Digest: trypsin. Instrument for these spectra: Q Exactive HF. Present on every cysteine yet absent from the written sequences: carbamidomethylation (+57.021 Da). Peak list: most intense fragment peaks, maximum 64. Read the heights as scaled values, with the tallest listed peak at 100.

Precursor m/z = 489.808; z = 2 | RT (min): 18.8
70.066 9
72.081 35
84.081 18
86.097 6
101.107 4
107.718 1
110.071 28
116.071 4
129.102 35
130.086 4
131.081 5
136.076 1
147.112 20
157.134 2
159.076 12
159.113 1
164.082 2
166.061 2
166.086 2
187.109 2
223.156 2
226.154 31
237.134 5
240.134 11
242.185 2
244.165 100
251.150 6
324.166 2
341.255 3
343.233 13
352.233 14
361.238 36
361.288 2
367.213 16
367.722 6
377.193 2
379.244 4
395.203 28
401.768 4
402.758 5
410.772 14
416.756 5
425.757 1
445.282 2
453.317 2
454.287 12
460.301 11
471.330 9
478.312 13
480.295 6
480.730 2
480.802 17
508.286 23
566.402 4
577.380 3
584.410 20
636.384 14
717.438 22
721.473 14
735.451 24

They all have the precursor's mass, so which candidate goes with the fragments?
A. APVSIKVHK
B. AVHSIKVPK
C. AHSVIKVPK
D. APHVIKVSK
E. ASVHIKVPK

Answer: E (ASVHIKVPK). Matches (b and y ions) = 3 for A, 11 for B, 11 for C, 3 for D and 15 for E.

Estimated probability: 99%
Interpreted peaks: y2+ 244.165, y6++ 361.238, imm(V) 72.081, y1-H2O+ 129.102, y2-H2O+ 226.154, b4+ 395.203, imm(H) 110.071, b7+ 735.451, b5+ 508.286, b7-H2O+ 717.438, y1+ 147.112, y5+ 584.410, imm(K-NH3) 84.081, p-H2O++ 480.802, y6+ 721.473, b6+ 636.384, y7++ 410.772, VHIK internal 478.312, y3+ 343.233, b2+ 159.076, y8++ 454.287, b3-H2O+ 240.134, y4+ 471.330, imm(P) 70.066, a5+ 480.295, HI internal 251.150, imm(L/I) 86.097, b8++ 416.756, VH internal 237.134, a2+ 131.081, HIK internal 379.244, y1-NH3+ 130.086, imm(K) 101.107, IKV internal 341.255, y8-H2O++ 445.282, y4-H2O+ 453.317, HI-CO internal 223.156, SV internal 187.109, IK internal 242.185, b4-H2O+ 377.193, SVH internal 324.166, SV-CO internal 159.113